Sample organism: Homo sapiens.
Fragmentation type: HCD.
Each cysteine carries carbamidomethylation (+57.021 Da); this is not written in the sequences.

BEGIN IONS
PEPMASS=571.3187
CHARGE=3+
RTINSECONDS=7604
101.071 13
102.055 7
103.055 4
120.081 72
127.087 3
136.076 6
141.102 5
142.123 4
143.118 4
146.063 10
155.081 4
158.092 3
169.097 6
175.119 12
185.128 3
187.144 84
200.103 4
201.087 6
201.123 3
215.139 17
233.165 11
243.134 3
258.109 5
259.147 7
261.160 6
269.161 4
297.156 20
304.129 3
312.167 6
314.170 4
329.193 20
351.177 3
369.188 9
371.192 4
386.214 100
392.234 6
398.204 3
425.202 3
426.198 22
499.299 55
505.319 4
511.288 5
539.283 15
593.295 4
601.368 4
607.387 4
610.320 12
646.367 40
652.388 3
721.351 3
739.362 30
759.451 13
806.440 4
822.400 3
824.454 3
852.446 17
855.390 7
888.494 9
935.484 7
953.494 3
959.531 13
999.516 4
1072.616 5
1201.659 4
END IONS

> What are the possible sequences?
TIPAQELAELFLGPGR 99%

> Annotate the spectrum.
y1 175.119; y3 329.193; y4 386.214; y5 499.299; y6 646.367; y7 759.451; y8 888.494; y9 959.531; y10 1072.616; y11 1201.659; b2 215.139; b5 511.288; b8 824.454; b9 953.494; y1-NH3 158.092; y3-NH3 312.167; y4-NH3 369.188; b8-H2O 806.440; b9-H2O 935.484; a2 187.144; internal GP-CO 127.087; internal PA-CO 141.102; internal GP 155.081; internal PA 169.097; internal LA 185.128; internal AQ 200.103; internal AE 201.087; internal LF-CO 233.165; internal EL 243.134; internal QE 258.109; internal LF 261.160; internal PAQ 297.156; internal ELA 314.170; internal QEL 371.192; internal PAQE 426.198; internal PAQEL 539.283; internal PAQELA 610.320; imm(Q) 101.071; imm(E) 102.055; imm(F) 120.081

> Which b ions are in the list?
b2, b5, b8 and b9.